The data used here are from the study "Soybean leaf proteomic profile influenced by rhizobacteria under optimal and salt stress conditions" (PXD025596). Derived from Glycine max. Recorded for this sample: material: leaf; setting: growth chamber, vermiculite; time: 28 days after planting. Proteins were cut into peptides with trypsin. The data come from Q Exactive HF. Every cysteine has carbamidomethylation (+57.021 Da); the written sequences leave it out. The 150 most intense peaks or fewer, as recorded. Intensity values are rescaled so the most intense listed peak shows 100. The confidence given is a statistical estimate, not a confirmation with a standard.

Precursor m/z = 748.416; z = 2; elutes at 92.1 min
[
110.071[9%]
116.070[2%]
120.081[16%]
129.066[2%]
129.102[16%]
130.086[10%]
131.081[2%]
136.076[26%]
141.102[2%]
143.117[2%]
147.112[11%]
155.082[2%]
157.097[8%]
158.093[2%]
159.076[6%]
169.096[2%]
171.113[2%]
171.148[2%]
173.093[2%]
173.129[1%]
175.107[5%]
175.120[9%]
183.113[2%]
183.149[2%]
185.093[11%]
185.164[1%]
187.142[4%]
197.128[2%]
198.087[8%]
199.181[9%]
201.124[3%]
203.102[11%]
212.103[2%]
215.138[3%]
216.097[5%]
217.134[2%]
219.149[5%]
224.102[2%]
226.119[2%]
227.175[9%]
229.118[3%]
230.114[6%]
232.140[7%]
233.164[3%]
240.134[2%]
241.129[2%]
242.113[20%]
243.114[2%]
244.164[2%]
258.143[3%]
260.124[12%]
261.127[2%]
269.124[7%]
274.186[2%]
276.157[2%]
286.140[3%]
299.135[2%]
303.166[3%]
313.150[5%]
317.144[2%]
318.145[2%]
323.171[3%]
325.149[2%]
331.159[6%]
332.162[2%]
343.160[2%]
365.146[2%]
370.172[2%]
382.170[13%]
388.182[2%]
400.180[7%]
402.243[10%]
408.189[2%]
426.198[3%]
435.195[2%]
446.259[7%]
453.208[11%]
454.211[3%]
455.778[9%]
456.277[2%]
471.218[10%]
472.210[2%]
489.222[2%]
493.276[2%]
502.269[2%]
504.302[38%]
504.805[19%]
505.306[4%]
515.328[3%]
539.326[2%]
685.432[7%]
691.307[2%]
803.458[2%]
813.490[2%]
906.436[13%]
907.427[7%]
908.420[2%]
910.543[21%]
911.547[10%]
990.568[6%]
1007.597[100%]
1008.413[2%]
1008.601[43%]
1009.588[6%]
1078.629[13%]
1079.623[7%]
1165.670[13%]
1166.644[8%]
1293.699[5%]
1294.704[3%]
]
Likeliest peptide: TTGASAPPQGLLGLGR
Probability correct: 0.99
Mods: none
Matched intensity: 64%
Backbone bonds with an ion: 12 of 15
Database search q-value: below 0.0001
From protein: Peptidase A1 domain-containing protein (LOC100784561, I1JW44)
Residues: 206-221
Taxon: Glycine max
Measured neutral mass: 1494.817 Da
Peak assignments: 129.066 int GA, 131.081 int TG-CO, 141.102 int AP-CO, 143.117 int GL-CO, 158.093 y1-NH3+, 159.076 int TG, 169.096 int AP, 171.113 int GL, 175.107 a2+, 175.120 y1+, 185.093 b2-H2O+, 198.087 int GAS-H2O, 199.181 int LL-CO, 203.102 b2+, 212.103 int TGA-H2O, 216.097 int GAS, 226.119 int PQ, 227.175 int LL, 230.114 int TGA, 232.140 y2+, 242.113 b3-H2O+, 243.114 b3-H2O+ iso1, 260.124 b3+, 261.127 b3+ iso1, 303.166 a4+, 313.150 b4-H2O+, 317.144 int TGAS, 323.171 int PPQ, 331.159 b4+, 332.162 b4+ iso1, 400.180 b5-H2O+, 402.243 y4+, 455.778 y9++, 456.277 y9++ iso1, 471.218 b6-H2O+, 489.222 b6+, 493.276 int PPQGL, 504.302 y10++, 504.805 y10++ iso1, 505.306 y10++ iso2, 515.328 y5+, 685.432 y7+, 813.490 y8+, 910.543 y9+, 911.547 y9+ iso1, 990.568 y10-NH3+, 1007.597 y10+, 1008.601 y10+ iso1, 1078.629 y11+, 1079.623 y11+ iso1, 1165.670 y12+